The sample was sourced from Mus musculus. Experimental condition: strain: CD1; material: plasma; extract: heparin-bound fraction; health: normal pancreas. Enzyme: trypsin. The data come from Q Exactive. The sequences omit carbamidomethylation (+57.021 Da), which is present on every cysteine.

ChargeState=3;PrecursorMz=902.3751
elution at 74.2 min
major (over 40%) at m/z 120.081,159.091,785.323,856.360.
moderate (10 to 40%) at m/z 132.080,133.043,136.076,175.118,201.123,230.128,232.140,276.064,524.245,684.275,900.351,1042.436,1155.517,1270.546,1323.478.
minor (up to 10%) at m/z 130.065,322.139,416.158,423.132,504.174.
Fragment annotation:
| m/z | ion |
|---|---|
| 159.091 | Imm-W |
| 856.360 | y7 |
| 120.081 | Imm-F |
| 785.323 | y6 |
| 1042.436 | y8 |
| 232.140 | y2 |
| 136.076 | Imm-Y |
| 133.043 | a1 |
| 276.064 | internal-CD |
| 684.275 | y5 |
| 524.245 | y4 |
| 900.351 | b8 |
| 1155.517 | y9 |
| 175.118 | y1 |
| 1270.546 | y10 |
| 416.158 | b4 |
| 322.139 | internal-TGY |
| 423.132 | internal-FCD |
| 504.174 | internal-CDLD |
First choice: CPTGYTGYFCDLDLWATCYEGR [99%]
Formula: C119H165N29O38S3; Precursor error: +0.1 ppm; Bonds covered: 11 of 21; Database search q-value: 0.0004; Protein: Coagulation factor XII (F12, Q80YC5); Position in protein: 200-221; Taxon: Mus musculus; Measured neutral mass: 2704.103 Da